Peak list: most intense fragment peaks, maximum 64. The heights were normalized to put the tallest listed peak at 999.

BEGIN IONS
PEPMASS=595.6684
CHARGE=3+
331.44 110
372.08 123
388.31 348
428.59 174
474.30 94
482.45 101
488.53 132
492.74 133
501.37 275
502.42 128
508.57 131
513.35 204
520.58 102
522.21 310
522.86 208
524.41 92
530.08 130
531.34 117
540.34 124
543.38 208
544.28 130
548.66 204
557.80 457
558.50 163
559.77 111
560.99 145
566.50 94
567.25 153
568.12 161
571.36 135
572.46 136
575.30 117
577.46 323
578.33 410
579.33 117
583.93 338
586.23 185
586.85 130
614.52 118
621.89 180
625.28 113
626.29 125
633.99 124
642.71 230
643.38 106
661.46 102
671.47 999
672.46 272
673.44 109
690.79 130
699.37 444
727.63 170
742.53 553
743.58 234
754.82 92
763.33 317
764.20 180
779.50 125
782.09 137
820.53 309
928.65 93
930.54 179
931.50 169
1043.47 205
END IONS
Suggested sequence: LDWQTTGQLAGLLGAIK
How sure: near certain, 99%
Close rivals: nothing close
Explained intensity: 47%
Cleavages seen: 9 of 16
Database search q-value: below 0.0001
Precursor neutral mass: 1783.983 Da
Interpreted peaks: y_8²⁺ at 372.08, y_4 at 388.31, y_9²⁺ at 428.59, y_5 at 501.37, b_9²⁺ at 522.21, b_4 at 543.38, b_10²⁺ at 557.80, y_12²⁺ at 571.36, b_11-H2O²⁺ at 577.46, y_6 at 614.52, y_13²⁺ at 621.89, y_7 at 671.47, y_7 13C at 672.46, b_13²⁺ at 699.37, y_8 at 742.53, y_8 13C at 743.58, b_15²⁺ at 763.33, b_8 at 930.54, b_9 at 1043.47

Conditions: The study covers Bathymodiolus thermophilus and Bathymodiolus azoricus. Experimental condition: material: gill tissue. Digestion: trypsin. Fragment masses are of low resolution, good to about 0.5 m/z.